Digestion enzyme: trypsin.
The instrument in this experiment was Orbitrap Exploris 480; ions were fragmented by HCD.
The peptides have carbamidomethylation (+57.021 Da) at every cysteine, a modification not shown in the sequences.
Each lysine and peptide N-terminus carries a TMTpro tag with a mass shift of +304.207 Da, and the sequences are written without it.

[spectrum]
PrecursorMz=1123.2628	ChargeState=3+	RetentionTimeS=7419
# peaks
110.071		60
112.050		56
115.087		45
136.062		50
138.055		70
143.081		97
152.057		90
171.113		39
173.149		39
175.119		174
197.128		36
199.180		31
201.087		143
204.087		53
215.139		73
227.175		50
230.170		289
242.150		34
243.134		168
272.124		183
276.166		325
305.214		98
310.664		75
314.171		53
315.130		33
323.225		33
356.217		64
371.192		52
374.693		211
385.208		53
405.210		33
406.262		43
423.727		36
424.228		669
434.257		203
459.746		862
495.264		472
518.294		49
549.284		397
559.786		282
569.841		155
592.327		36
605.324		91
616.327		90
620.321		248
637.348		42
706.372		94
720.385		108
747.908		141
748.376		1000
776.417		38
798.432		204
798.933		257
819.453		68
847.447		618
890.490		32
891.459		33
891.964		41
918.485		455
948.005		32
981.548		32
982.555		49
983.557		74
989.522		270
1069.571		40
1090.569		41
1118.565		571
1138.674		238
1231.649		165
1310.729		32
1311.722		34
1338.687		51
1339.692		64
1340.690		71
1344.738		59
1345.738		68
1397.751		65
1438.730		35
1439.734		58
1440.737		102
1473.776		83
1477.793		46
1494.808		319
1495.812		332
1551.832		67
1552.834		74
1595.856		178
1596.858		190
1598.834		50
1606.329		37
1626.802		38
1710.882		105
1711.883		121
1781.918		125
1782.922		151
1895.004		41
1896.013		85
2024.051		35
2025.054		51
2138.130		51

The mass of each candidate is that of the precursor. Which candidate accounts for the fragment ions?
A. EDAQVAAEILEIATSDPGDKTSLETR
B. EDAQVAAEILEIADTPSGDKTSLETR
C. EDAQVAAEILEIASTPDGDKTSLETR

EDAQVAAEILEIADTPSGDKTSLETR (B). Matching the b and y ions to the spectrum gives 26 for A, 31 for B and 26 for C.

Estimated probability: 99%
Fragment assignments: 748.376 = b4, 847.447 = b5, 1118.565 = b8, 918.485 = b6, 549.284 = b2, 1495.812 = y11 13C, 276.166 = y2, 1494.808 = y11, 989.522 = b7, 798.933 = y12^2+ 13C, 620.321 = b3, 1138.674 = y7, 798.432 = y12^2+, 434.257 = b1, 1596.858 = y12 13C, 272.124 = internal AAE, 1595.856 = y12, 175.119 = y1, 243.134 = internal EI, 1231.649 = b9, 569.841 = y7^2+, 1782.922 = y14 13C, 201.087 = internal AE, 747.908 = y11^2+, 1781.918 = y14, 1711.883 = y13 13C, 720.385 = a4, 1710.882 = y13, 305.214 = intact tag, 143.081 = internal AA, 706.372 = y6, 605.324 = y5, 1896.013 = y15 13C, 1473.776 = b11, 215.139 = internal EI-CO, 1345.738 = b10 13C, 819.453 = a5, 1397.751 = y10, 356.217 = internal EIL, 1344.738 = b10, 385.208 = internal AAEI, 314.171 = internal AEI, 371.192 = internal VAAE, 2025.054 = y16 13C, 227.175 = internal IL, 518.294 = y4, 1477.793 = y11-NH3, 115.087 = internal AA-CO, 406.262 = a1, 1895.004 = y15, 891.964 = y14^2+ 13C, 1090.569 = a8, 171.113 = internal VA, 592.327 = a3, 2024.051 = y16, 242.150 = internal VAA, 1311.722 = y9 13C, 405.210 = y3, 315.130 = internal DAQ, 891.459 = y14^2+, 890.490 = a6, 1310.729 = y9, 948.005 = y15^2+, 199.180 = internal IL-CO